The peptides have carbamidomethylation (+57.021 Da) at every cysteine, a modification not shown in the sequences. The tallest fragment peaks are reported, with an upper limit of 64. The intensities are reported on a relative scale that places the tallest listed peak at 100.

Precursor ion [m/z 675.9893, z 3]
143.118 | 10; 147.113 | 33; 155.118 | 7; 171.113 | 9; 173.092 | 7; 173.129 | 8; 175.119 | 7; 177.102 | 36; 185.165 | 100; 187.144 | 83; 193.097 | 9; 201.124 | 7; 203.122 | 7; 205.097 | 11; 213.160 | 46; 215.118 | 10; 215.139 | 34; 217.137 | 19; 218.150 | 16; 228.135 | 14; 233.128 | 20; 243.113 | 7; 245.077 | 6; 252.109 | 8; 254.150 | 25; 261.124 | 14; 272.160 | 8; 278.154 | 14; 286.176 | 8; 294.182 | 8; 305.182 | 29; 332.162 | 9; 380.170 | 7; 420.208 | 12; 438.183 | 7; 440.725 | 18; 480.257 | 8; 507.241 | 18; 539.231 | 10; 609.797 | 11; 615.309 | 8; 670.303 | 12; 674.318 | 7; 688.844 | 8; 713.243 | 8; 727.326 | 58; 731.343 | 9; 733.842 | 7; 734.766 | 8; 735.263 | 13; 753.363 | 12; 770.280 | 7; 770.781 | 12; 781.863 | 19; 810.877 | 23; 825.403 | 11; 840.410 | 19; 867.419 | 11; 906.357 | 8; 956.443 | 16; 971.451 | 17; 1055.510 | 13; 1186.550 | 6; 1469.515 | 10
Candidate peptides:
#1 GFIQNHQMVMIGYSDSAK - near certain, 99%
Modifications: none; Intensity explained: 33%; Protein's organism: Vibrio anguillarum; Neutral mass: 2024.946 Da; Order not shown by the fragments: G1-F2, I3-N5, H6-Q7
Fragment ions:
147.113	y1+
177.102	a2+
201.124	y2-NH3+
205.097	b2+
218.150	y2+
305.182	y3+
380.170	QNH internal
420.208	y4+
507.241	y5+
670.303	y6+
727.326	y7+
733.842	y13++
781.863	y14-H2O++
825.403	b7+
840.410	y8+
956.443	b8+
971.451	y9+
1055.510	b9+
1186.550	b10+

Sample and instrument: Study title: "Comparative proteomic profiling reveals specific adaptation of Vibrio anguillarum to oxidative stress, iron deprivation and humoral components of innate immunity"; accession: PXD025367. Biological source: Vibrio anguillarum. The sample was digested using trypsin. Mass spectrometer: Q Exactive. Fragmentation method: HCD.